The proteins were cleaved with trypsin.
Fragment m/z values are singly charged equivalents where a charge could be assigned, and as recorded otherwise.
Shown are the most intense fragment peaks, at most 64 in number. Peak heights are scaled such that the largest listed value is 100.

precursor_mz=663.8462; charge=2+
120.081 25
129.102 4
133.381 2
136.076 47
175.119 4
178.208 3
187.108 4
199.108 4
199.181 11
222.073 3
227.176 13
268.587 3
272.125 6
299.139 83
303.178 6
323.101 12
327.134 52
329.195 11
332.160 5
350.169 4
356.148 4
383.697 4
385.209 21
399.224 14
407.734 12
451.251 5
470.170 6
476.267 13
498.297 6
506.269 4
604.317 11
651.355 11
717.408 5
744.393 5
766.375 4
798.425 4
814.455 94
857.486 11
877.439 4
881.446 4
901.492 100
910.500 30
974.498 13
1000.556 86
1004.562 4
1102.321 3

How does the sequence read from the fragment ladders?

From precursor m/z 663.8462 and charge 2+, the neutral mass comes to 1325.678 Da.

y ions, from the C-terminus, starting at water plus a proton (19.018):
y1 175.119: +156.101 = R
y3 329.195: +154.076 = tentatively G + P, order unknown
y4 476.267: +147.072 = F
y5 604.317: +128.050 = Q
y6 717.408: +113.091 = L/I
y7 814.455: +97.047 = P
y8 901.492: +87.037 = S
y9 1000.556: +99.064 = V
Last y ion to MH+: 326.13 = a gap consistent with Y + Y

These steps get as far as <gap 326.13>VSPLQF<gap 154.076>R, leaving the gaps open. Leu and Ile weigh the same, so both are written L.

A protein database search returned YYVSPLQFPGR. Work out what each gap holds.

YY weighs 326.127, for the gap of 326.13.
PG weighs 154.074, for the gap of 154.076.
The whole peptide comes to 1325.677 Da, against 1325.678 measured.

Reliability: 99%
Annotation: 120.081: immonium F | 136.076: immonium Y | 175.119: y1 | 187.108: int VS | 299.139: a2 | 327.134: b2 | 329.195: y3 | 399.224: y7-NH3²⁺ | 407.734: y7²⁺ | 451.251: y8²⁺ | 476.267: y4 | 604.317: y5 | 717.408: y6 | 814.455: y7 | 901.492: y8 | 1000.556: y9